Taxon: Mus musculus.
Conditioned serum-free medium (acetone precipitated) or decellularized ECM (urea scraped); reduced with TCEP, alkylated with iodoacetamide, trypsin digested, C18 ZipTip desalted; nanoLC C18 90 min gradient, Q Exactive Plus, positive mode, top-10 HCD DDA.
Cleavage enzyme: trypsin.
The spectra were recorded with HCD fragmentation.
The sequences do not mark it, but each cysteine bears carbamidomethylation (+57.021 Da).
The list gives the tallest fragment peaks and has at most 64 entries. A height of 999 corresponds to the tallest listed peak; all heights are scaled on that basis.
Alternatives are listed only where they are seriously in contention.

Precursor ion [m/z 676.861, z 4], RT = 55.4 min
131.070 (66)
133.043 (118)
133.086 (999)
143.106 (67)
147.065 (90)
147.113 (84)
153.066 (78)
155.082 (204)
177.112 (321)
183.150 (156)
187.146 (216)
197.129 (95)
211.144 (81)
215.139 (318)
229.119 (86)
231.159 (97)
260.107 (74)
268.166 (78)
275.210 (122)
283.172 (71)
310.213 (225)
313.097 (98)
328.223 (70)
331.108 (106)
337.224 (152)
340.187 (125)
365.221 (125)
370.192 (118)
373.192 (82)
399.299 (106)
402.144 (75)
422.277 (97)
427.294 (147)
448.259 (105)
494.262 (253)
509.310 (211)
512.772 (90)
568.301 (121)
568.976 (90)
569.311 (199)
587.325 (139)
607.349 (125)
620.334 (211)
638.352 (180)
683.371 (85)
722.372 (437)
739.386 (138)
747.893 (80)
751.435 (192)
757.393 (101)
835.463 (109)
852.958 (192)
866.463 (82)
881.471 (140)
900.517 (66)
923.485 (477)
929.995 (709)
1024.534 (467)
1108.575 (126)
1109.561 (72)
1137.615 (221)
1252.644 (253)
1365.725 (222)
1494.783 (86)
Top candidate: LTLVCSTAPGPLELDLTGDLESFKK
Chance of being right: 99%
Other candidates: nothing close
Calculated mass: 2703.4041 Da | Matched intensity: 70% | Backbone bonds with an ion: 20 of 24 | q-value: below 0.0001 | Source protein: Rho GDP-dissociation inhibitor 1 (Arhgdia, Q99PT1) | Residues: 75-99 | Protein's organism: Mus musculus
Peak annotations: y1 +K = 147.113; y2 +K = 275.210; y3 +F = 422.277; y4 +S = 509.310; y5 +E = 638.352; y6 +L = 751.435; y7 +D = 866.463; y8 +G = 923.485; y9 +T = 1024.534; y9²⁺ = 512.772; y10 +L = 1137.615; y10²⁺ = 569.311; y11 +D = 1252.644; y12 +L = 1365.725; y12²⁺ = 683.371; y13 +E = 1494.783; y13²⁺ = 747.893; y15²⁺ +PL = 852.958; y15³⁺ = 568.976; y16²⁺ +G = 881.471; y17²⁺ +P = 929.995; y17³⁺ = 620.334; b2 +LT = 215.139; b3 +L = 328.223; b4 +V = 427.294; b5 +C = 587.325; y13-NH3²⁺ = 739.386; b2-H2O = 197.129; b3-H2O = 310.213; b7-H2O = 757.393; a2 = 187.146; a4 = 399.299; PG internal = 155.082; PL-CO internal = 183.150; PL internal = 211.144; LD internal = 229.119; VC internal = 260.107; GPL internal = 268.166; PLE internal = 340.187; PGPL internal = 365.221; LVC internal = 373.192; PGPLE internal = 494.262; PLELD internal = 568.301; PGPLEL internal = 607.349; immonium C(cam) = 133.043